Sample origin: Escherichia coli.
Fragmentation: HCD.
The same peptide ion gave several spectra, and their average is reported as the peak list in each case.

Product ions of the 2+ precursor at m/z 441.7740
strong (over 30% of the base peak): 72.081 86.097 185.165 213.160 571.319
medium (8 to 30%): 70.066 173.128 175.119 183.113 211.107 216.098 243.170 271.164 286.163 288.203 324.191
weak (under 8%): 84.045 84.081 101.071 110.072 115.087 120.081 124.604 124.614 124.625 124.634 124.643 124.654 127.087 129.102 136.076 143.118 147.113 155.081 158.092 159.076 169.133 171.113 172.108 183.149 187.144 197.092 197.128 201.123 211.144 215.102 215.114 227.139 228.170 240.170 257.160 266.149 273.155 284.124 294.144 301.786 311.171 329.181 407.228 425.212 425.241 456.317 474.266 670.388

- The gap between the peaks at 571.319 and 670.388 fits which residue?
  The interval measures 99.069 and matches valine (V), residue mass 99.068.

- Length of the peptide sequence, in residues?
  It has 8 residues.

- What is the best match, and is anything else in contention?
  VIVPGELR (99%)

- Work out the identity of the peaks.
  86.097: L/I immonium, 185.165: a2, 213.160: b2, 72.081: V immonium, 571.319: y5, 70.066: P immonium, 288.203: y2, 286.163: y5²⁺, 175.119: y1, 197.128: int VP, 670.388: y6, 155.081: int PG, 474.266: y4, 284.124: int PGE, 169.133: int VP-CO, 127.087: int PG-CO, 158.092: y1-NH3, 84.045: E-H2O immonium

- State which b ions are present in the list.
  b2.

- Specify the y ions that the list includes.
  y1, y2, y4, y5 and y6.

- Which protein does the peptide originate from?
  Ferric enterobactin transport system permease protein FepD (fepD, P23876), residues 302 to 309.